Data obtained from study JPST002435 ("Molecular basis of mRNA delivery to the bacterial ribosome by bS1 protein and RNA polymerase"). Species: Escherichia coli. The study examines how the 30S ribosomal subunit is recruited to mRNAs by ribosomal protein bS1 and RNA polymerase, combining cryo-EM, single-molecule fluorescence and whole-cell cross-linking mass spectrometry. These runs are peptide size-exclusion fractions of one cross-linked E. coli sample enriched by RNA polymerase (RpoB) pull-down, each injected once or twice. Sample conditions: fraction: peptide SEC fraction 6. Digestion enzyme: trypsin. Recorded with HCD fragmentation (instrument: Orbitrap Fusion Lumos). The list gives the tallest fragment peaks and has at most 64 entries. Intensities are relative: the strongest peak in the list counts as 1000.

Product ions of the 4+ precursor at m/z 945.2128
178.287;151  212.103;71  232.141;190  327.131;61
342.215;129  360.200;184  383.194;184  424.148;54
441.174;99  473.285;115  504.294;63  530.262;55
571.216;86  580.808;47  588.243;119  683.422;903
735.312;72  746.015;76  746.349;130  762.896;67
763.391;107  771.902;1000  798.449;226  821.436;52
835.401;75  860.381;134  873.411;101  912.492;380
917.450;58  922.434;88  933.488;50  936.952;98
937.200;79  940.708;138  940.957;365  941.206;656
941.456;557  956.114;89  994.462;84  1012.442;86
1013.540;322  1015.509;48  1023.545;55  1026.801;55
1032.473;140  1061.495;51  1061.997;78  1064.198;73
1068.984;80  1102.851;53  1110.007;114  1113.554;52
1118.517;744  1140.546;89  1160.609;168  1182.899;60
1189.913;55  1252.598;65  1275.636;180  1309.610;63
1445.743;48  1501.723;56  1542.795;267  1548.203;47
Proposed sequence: NPDNFFAENEQAAFHPGHIVPGLDFTNDPLLQGR
Probability correct: 0.99
Runners-up: nothing close
Modifications: none | Molecular formula: C170H245N47O52 | Monoisotopic mass: 3776.7972 Da | Mass error: +6.6 ppm | Matched intensity: 87% | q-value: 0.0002 | Taxon: Escherichia coli | Neutral mass: 3776.822 Da | Residues the ladder does not order: N1-P2, A7-H15, P16-H18, G22-L23, P29-L30, G33-R34
Fragment ions:
b2 212.103
y2 232.141
b3 327.131
y6++ 342.215
y3 360.200
internal PGLD 383.194
b4-NH3 424.148
b4 441.174
y4 473.285
internal PGHIV 504.294
internal PGLDF 530.262
b5-NH3 571.216
y10++ 580.808
b5 588.243
y6 683.422
b6 735.312
b20+++ 746.015
b20+++ iso1 746.349
y14-H2O++ 762.896
y14-NH3++ 763.391
y14++ 771.902
y7 798.449
y15++ 821.436
b24+++ 873.411
y8 912.492
b25+++ 922.434
prec-H2O++++ 940.708
prec-NH3++++ 940.957
prec-NH3++++ iso1 941.206
prec-NH3++++ iso2 941.456
b26+++ 956.114
b18++ 1012.442
y9 1013.540
y19++ 1023.545
b28+++ 1032.473
y29+++ 1064.198
b19++ 1068.984
b20-NH3++ 1110.007
b20++ 1118.517
y10 1160.609
b32+++ 1182.899
y11 1275.636
b24++ 1309.610
y13 1445.743
y14 1542.795
b28++ 1548.203